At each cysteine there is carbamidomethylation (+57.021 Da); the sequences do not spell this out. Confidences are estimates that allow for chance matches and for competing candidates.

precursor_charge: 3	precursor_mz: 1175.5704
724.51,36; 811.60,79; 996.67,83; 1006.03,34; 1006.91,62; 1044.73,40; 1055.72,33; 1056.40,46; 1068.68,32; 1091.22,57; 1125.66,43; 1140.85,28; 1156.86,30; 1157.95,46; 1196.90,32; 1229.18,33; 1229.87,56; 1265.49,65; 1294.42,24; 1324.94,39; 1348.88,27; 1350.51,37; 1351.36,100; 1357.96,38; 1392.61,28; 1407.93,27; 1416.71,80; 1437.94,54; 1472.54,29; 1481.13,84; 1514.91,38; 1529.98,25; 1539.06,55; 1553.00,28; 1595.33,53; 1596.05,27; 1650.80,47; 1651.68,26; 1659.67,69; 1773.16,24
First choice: AK(+8.01)ELDEMGADYIAVHTGYDLQAEGQSPLESLR(+10.01)
ID confidence: near certain
Molecular formula: C139[13C]12H236N34[15N]6O54S; Calculated mass: 3523.6896 Da; Explained intensity: 57%; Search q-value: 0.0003; Measured neutral mass: 3523.689 Da; Order not fixed by the main ion series: A1-K2, E3-D5, E6-D10, Y11-I12, H15-T16, G17-Y18, G24-Q25, P27-R32
Identified fragments:
724.51 → y6
811.60 → y7
996.67 → y9
1125.66 → y10
1196.90 → y11
1324.94 → y12
1437.94 → y13
1553.00 → y14
1773.16 → y16
1006.03 → y18^2+
1055.72 → y19^2+
1091.22 → y20^2+
1229.18 → y22^2+
1481.13 → y27^2+
1659.67 → y30^2+
1068.68 → b10
1514.91 → b14
1044.73 → b19^2+
1265.49 → b23^2+
1357.96 → b25^2+
1472.54 → y27-17^2+
1348.88 → b25-18^2+
1392.61 → b26-18^2+ or b26-17^2+

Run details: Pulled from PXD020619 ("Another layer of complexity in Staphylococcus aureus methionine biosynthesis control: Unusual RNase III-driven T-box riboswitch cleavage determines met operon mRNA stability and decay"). Sample organism: Staphylococcus aureus subsp. aureus str. Newman. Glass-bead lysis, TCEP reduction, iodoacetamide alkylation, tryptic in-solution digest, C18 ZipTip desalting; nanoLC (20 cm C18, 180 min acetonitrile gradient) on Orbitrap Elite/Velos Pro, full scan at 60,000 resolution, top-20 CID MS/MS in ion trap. The sample: strain: Newman; material: cells; medium: chemically defined medium without methionine; treatment: methionine addition after methionine deprivation; dose: 10 mM methionine. Protein cleavage by trypsin. The fragment scans are low resolution (about ±0.5 m/z).